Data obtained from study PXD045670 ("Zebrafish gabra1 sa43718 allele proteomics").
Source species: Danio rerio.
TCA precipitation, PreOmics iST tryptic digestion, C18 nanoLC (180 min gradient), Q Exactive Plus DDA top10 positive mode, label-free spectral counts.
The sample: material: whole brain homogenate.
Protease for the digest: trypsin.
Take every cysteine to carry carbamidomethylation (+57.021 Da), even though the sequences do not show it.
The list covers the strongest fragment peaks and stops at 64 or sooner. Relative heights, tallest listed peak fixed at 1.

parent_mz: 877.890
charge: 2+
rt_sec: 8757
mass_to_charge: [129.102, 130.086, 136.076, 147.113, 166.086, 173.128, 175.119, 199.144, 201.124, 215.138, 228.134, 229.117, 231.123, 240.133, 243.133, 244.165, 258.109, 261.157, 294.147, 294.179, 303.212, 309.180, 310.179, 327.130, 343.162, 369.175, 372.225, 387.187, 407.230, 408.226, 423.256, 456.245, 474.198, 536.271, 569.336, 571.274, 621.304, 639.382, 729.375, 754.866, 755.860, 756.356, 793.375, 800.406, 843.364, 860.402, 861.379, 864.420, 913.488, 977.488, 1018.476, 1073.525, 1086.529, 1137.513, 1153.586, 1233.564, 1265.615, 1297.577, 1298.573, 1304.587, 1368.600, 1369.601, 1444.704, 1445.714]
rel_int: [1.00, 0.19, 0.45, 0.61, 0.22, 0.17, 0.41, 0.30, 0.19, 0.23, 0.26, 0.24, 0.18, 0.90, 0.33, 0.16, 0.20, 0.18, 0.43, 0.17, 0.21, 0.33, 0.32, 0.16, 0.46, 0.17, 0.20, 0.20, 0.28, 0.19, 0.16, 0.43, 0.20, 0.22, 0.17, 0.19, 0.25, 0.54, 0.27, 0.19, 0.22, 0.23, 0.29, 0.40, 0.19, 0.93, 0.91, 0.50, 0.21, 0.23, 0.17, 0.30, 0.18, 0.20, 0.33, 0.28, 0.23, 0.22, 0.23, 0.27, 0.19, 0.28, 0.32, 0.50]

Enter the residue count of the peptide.
15 residues.

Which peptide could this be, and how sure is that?
GSIEACCLAEQEIM[Oxidation]K - 99%

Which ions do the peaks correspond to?
129.102 y1-H2O
240.133 b3-H2O
147.113 y1
864.420 y7
294.147 y2
1073.525 y9-CH4SO
793.375 y6
1233.564 y10-CH4SO
1369.601 y11 iso1
407.230 y3
729.375 y6-CH4SO
1304.587 y11-CH4SO
977.488 y8
1298.573 y10 iso1
1297.577 y10
536.271 y4
387.187 b4
1137.513 y9
474.198 internal IEAC
130.086 y1-NH3
1368.600 y11
369.175 b4-H2O

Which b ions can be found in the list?
b4.